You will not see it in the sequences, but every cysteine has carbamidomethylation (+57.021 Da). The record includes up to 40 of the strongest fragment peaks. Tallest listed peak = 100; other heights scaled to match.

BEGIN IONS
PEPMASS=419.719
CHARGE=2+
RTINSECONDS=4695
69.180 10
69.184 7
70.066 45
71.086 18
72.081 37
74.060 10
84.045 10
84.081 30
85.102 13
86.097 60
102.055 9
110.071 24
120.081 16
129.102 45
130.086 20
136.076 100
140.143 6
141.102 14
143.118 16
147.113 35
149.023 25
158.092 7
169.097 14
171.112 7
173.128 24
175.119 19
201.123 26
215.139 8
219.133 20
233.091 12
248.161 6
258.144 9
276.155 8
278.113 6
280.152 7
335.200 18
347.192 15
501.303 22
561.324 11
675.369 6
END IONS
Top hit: YNTLAEK 99%
Mods: none
Theoretical neutral mass: 837.4232 Da
Cleavages seen: 5 of 6
Protein match: Alpha-2-macroglobulin receptor-associated protein precursor (lrpap1, A0A8M1PJ59)
Location: 310-316
Protein's organism: Danio rerio
Stretches of unproven order: T3-L4
Peak annotations: imm T (74.06), imm E-H2O (84.05), imm K-NH3 (84.08), imm L/I (86.10), imm E (102.06), y1-H2O (129.10), y1-NH3 (130.09), imm Y (136.08), y1 (147.11), y2-H2O (258.14), y2 (276.16), b2 (278.11), y3 (347.19), y5 (561.32), y6 (675.37)

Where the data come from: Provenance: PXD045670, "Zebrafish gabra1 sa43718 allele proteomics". The sample under study is from Danio rerio. The sample: material: whole brain homogenate. Digested with trypsin. Instrument: Q Exactive.